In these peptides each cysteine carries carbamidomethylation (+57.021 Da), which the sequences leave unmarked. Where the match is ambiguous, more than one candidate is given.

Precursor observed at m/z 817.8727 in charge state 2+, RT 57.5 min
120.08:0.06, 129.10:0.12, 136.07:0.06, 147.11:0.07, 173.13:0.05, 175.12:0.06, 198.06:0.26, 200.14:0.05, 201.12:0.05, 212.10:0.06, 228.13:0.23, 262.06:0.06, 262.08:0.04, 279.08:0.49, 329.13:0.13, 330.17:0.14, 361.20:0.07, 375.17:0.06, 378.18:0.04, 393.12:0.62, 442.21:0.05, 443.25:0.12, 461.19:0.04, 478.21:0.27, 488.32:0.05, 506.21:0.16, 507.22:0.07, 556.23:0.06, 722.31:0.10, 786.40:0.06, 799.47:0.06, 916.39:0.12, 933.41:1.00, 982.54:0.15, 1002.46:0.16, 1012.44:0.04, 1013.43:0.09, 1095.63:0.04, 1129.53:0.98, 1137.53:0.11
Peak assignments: y1 = 147.11, y3 = 378.18, y4 = 507.22, y6 = 722.31, y8 = 933.41, y10 = 1129.53, b2 = 279.08, b3 = 393.12, b4 = 506.21, y1-H2O = 129.10, y8-NH3 = 916.39, b3-CH4SO = 329.13, b4-CH4SO = 442.21, a4 = 478.21, internal NI-CO = 200.14, internal PN = 212.10, internal NI = 228.13, internal M(+15.99)N = 262.08, internal M(+15.99)NI = 375.17, internal PNSQE = 556.23
Hits:
* MM(+15.99)NIPVPNSQEACK - tentative
* M(+15.99)MNIPVPNSQEACK - doubtful
The fragments leave the site open.
Precursor neutral mass: 1633.731 Da

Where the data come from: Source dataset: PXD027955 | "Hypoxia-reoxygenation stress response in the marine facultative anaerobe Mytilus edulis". Species of origin: Mytilus edulis. The sample: material: digestive gland mitochondria; extract: phosphoprotein enrichment; treatment: hypoxia-reoxygenation (10 min anoxia, 15 min reoxygenation). Protease for the digest: trypsin. The experiment used Q Exactive as its mass spectrometer.